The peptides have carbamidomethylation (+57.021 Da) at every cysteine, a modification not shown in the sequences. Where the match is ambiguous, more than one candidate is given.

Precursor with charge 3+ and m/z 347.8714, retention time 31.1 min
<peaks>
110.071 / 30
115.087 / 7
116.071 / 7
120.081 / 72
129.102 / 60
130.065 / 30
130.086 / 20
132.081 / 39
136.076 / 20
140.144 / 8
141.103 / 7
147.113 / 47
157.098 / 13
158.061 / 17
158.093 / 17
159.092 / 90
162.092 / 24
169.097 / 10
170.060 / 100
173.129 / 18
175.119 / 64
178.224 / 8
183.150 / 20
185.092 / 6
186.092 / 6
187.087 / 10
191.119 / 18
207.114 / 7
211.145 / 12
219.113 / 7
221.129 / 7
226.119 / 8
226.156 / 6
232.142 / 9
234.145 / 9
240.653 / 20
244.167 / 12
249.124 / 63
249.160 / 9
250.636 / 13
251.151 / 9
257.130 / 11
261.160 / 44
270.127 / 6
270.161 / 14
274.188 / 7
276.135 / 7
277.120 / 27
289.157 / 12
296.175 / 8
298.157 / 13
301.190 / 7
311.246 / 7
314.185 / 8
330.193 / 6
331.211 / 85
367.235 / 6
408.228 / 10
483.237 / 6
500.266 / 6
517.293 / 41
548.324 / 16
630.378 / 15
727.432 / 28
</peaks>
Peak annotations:
158.093	b2++
159.092	W immonium
175.119	y1
250.636	y4-NH3++
274.188	y2
298.157	b2-NH3
314.185	y3-NH3
331.211	y3
500.266	y4-NH3
517.293	y4
630.378	y5
727.432	y6
Possible sequences:
  WKPLWGVR 0.99
Modified residues: none; Formula: C52H76N14O9; Monoisotopic mass: 1040.5920 Da; Intensity explained: 29%; Protein match: Polyamine-transporting ATPase 13A2 (ATP13A2, Q9NQ11); Organism: Homo sapiens

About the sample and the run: The material is from Homo sapiens. Conditions of this sample: strain: HEK-293T; material: cells; genotype: Flag empty vector; treatment: anti-Flag immunoprecipitation; time: 48 h after transfection; extract: Flag M2-agarose pull-down, SDS-PAGE. Protein digestion was performed with trypsin. Instrument: Orbitrap Fusion Lumos; fragmentation: HCD.